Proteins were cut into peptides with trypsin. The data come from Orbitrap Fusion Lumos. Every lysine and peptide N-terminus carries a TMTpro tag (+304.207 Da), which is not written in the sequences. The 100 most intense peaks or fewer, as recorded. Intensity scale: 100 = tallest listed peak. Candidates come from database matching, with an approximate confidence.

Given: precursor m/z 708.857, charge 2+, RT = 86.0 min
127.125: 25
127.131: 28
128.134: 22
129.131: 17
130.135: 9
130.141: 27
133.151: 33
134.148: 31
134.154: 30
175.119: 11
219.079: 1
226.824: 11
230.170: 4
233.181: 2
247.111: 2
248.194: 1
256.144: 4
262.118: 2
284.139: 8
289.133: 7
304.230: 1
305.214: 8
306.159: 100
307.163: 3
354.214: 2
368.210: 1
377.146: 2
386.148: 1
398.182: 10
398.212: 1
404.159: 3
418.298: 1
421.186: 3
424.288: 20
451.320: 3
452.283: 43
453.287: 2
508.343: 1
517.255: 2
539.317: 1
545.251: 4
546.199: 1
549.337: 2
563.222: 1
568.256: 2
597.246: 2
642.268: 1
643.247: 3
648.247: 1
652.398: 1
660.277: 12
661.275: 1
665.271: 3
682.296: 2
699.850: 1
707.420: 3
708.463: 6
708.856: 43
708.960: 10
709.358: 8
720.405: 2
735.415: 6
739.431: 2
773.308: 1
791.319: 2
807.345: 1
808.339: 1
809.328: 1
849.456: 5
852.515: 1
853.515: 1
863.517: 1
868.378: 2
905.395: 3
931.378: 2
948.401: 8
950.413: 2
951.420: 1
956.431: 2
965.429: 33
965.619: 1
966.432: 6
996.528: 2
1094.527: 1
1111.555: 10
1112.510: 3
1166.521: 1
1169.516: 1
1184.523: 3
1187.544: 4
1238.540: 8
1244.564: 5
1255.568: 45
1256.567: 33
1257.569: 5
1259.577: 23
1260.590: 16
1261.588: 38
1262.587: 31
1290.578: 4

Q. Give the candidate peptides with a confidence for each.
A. FPWNFDMR
Estimated probability: 0.99

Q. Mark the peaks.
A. 175.119 [y1], 306.159 [y2], 421.186 [y3], 568.256 [y4], 682.296 [y5], 868.378 [y6], 965.429 [y7], 452.283 [b1], 549.337 [b2], 735.415 [b3], 849.456 [b4], 996.528 [b5], 1111.555 [b6], 289.133 [y2-NH3], 404.159 [y3-NH3], 665.271 [y5-NH3], 948.401 [y7-NH3], 1094.527 [b6-NH3], 424.288 [a1], 699.850 [p-H2O 2+], 708.856 [p 2+], 256.144 [int(PW-CO)], 262.118 [int(NF)], 284.139 [int(PW)], 377.146 [int(NFD)], 398.182 [int(PWN)], 545.251 [int(PWNF)], 563.222 [int(WNFD)], 660.277 [int(PWNFD)], 791.319 [int(PWNFDM)], 305.214 [intact tag], 127.125 [reporter ion], 127.131 [reporter ion], 128.134 [reporter ion], 129.131 [reporter ion], 130.135 [reporter ion], 130.141 [reporter ion], 133.151 [reporter ion], 134.148 [reporter ion], 134.154 [reporter ion], 307.163 [y2 iso1], 453.287 [b1 iso1], 661.275 [int(PWNFD) iso1], 709.358 [p 2+ iso1], 966.432 [y7 iso1]

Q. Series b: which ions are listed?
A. b1, b2, b3, b4, b5 and b6.